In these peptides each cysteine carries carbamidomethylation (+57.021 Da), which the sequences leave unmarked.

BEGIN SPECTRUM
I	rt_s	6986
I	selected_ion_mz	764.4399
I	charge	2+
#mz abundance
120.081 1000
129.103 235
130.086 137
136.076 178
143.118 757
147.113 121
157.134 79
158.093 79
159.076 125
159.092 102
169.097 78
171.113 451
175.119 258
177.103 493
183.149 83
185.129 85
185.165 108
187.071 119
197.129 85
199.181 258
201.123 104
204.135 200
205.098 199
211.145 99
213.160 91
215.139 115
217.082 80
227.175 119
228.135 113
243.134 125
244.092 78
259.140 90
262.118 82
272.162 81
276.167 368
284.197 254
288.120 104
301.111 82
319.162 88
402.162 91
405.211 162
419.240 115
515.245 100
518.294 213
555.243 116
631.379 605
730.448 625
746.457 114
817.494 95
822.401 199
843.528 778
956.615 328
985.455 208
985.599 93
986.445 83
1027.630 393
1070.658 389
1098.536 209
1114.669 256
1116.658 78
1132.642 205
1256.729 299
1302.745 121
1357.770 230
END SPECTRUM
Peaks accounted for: [(175.119, "y1 +R"), (276.167, "y2 +T"), (405.211, "y3 +E"), (518.294, "y4 +L"), (631.379, "y5 +L"), (730.448, "y6 +V"), (843.528, "y7 +L"), (956.615, "y8 +L"), (1070.658, "y9 +N"), (1256.729, "y11 +GE"), (1357.770, "y12 +T"), (171.113, "b2 +GI"), (272.162, "b3 +T"), (158.093, "y1-NH3"), (259.140, "y2-NH3"), (555.243, "b6-NH3"), (143.118, "a2"), (159.076, "int TG"), (185.165, "int LV-CO"), (187.071, "int GE"), (197.129, "int IT-H2O"), (199.181, "int LL-CO"), (213.160, "int LV"), (215.139, "int IT"), (227.175, "int LL"), (228.135, "int NL"), (243.134, "int LE"), (244.092, "int EN"), (288.120, "int TGE"), (402.162, "int TGEN")]
Interpretation: GITGENLLVLLETR
P(correct): 99%
Chemical formula: C67H118N18O22 | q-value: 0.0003 | Order taken from the database: G1-I2, G4-E5

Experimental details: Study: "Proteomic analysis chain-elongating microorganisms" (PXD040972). The sample was digested using trypsin. For these measurements the instrument was Q Exactive and fragmentation was done by HCD.